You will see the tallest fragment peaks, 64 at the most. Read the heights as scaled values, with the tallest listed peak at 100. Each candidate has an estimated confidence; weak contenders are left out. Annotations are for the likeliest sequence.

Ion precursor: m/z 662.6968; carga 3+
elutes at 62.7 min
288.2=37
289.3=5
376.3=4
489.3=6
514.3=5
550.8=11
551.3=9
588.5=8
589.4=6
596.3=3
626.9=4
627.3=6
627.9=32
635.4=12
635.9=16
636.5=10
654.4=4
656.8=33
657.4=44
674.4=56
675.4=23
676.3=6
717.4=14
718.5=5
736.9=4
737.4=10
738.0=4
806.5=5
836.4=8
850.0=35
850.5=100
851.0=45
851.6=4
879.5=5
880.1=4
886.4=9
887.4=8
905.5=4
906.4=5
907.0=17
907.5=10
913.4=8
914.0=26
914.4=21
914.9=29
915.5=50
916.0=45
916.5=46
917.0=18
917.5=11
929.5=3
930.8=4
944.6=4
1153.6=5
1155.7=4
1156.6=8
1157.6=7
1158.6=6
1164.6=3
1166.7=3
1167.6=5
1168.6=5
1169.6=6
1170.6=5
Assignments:
288.2	y2
376.3	b1
489.3	b2
514.3	y4
550.8	b7++
588.5	b3
635.4	y10++
674.4	y5
675.4	y5 iso1
717.4	b4
718.5	b4 iso1
737.4	b10++
850.0	b12++
886.4	y7
907.0	b13++
944.6	b6
Match: (tmtpro)-ALVEQVRPDC(cam)PELR 99%
Chemical formula: C79[13C]7H145N23[15N]2O26S | Calculated mass: 1985.0689 Da | Precursor mass error: -0.2 ppm | Backbone bonds with an ion: 10 of 13 | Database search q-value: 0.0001 | Taxon: Streptomyces formicae | Measured neutral mass: 1985.069 Da | Stretches of unproven order: Q5-V6, P8-D9, P11-E12

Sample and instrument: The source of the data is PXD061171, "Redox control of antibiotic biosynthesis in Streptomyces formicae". The sample under study is from Streptomyces formicae. Experimental condition: material: whole-cell biomass; medium: SFM agar; time: 5 days growth. Enzymatic digestion was performed using trypsin. The fragmentation method was CID, and the measurements were made on Orbitrap Eclipse. Low-resolution MS/MS; allow 0.5 m/z on fragment masses.